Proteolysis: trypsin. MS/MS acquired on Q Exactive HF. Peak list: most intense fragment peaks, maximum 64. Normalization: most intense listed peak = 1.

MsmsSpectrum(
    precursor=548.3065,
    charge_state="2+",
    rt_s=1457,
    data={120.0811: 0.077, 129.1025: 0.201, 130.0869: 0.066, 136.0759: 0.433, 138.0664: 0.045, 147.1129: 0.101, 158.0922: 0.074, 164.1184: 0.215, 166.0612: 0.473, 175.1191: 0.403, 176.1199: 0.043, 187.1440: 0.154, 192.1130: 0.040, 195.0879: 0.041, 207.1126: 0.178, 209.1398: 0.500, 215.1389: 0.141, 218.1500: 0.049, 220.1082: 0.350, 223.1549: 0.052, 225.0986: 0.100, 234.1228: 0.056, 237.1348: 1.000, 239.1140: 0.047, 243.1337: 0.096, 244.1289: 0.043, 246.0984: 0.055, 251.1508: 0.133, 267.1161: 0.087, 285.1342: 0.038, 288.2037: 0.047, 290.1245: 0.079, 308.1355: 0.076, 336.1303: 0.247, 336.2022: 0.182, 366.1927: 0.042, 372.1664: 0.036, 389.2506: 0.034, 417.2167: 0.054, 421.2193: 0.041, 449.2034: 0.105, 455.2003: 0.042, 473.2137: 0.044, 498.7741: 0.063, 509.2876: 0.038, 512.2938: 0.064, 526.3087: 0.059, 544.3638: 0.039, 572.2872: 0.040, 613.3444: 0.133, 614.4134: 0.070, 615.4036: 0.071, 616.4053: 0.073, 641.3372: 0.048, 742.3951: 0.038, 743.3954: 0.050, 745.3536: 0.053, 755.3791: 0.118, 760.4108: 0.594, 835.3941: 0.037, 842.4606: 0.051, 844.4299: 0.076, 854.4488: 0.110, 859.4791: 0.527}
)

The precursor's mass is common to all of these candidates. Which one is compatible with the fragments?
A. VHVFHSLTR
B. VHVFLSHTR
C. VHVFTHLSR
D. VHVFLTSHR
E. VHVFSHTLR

It is E, VHVFSHTLR.

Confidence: near certain
Peaks accounted for:
237.1348: b2
760.4108: y6
859.4791: y7
209.1398: a2
175.1191: y1
336.2022: b3
187.1440: internal TL-CO
215.1389: internal TL
613.3444: y5
225.0986: internal SH
120.0811: F immonium
158.0922: y1-NH3
498.7741: y8++
526.3087: y4
842.4606: y7-NH3
239.1140: internal HT
288.2037: y2
473.2137: internal FSHT
509.2876: y4-NH3
742.3951: y6-H2O
372.1664: internal FSH
389.2506: y3